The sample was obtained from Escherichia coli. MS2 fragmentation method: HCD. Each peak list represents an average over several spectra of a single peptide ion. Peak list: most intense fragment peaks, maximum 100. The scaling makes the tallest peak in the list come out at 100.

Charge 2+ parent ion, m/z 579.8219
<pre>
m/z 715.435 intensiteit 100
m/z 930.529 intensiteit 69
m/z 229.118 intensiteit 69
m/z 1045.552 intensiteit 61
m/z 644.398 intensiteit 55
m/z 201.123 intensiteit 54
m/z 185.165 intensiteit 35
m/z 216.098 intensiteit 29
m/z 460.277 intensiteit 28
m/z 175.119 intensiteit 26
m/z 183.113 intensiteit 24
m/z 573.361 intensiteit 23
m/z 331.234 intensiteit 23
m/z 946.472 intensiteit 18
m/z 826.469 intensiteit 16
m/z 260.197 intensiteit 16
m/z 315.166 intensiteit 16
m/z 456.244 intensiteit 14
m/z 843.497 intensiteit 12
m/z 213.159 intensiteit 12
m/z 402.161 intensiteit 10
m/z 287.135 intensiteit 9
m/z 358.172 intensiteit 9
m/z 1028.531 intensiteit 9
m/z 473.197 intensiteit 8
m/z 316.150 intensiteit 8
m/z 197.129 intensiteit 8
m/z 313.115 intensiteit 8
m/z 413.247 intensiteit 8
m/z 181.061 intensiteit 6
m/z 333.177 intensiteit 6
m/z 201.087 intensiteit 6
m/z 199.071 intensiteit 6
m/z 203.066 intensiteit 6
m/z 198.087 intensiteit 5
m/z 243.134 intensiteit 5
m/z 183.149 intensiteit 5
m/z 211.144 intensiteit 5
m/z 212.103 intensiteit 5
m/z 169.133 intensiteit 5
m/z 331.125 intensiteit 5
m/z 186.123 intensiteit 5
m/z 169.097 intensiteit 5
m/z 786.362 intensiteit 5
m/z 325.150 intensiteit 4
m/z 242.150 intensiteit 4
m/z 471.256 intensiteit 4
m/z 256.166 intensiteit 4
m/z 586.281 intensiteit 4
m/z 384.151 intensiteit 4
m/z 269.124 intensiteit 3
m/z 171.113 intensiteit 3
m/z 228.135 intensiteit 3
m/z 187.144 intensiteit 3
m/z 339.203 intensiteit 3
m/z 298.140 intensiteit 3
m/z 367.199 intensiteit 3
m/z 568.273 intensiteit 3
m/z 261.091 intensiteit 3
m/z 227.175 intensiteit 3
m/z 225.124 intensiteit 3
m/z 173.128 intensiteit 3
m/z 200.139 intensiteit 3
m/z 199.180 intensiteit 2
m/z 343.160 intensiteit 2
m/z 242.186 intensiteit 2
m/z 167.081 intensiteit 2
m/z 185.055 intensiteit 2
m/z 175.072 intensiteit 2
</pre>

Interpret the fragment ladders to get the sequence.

Precursor at m/z 579.8219 and 2+, hence neutral mass 1157.629 Da.

y ions, from the C-terminus, starting at water plus a proton (19.018):
y2 260.197: +241.179 = a mass that would fit K + L/I
y3 331.234: +71.037 = A
y4 460.277: +129.043 = E
y5 573.361: +113.084 = L/I
y6 644.398: +71.037 = A
y7 715.435: +71.037 = A
y8 843.497: +128.062 = Q
y9 930.529: +87.032 = S
y10 1045.552: +115.023 = D
Gap between the last y ion and the whole peptide (MH+): 113.08 = L/I

b series, read from the N-terminus, beginning at a proton (1.007):
b2 229.118: +228.111 = a mass that would fit D + L/I, or E + V, or M + P
b3 316.150: +87.032 = S
b ion 586.281: +270.131 = a mass that would fit N + R

Reading, N- to C-terminus: LDSQAALEA<gap 241.179> (unresolved stretches are given as masses). Any L could be I.

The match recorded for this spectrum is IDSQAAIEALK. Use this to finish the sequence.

LK accounts for the 241.179 gap (calc. 241.179).
Calculated mass 1157.629 Da; observed 1157.629 Da.

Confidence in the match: 99%
Identified fragments:
175.072 int. DS-CO
185.055 int. DS-H2O
198.087 int. SQ-H2O
201.087 int. EA
201.123 a2+
203.066 int. DS
216.098 int. SQ
225.124 int. IE-H2O
229.118 b2+
242.186 y2-H2O+
243.134 int. IE
256.166 int. AAI
260.197 y2+
269.124 int. SQA-H2O
287.135 int. SQA
298.140 b3-H2O+
313.115 int. DSQ-H2O
316.150 b3+
331.125 int. DSQ
331.234 y3+
358.172 int. SQAA
402.161 int. DSQA
413.247 y8-H2O++
460.277 y4+
568.273 b6-H2O+
573.361 y5+
586.281 b6+
644.398 y6+
715.435 y7+
826.469 y8-NH3+
843.497 y8+
930.529 y9+
1028.531 y10-NH3+
1045.552 y10+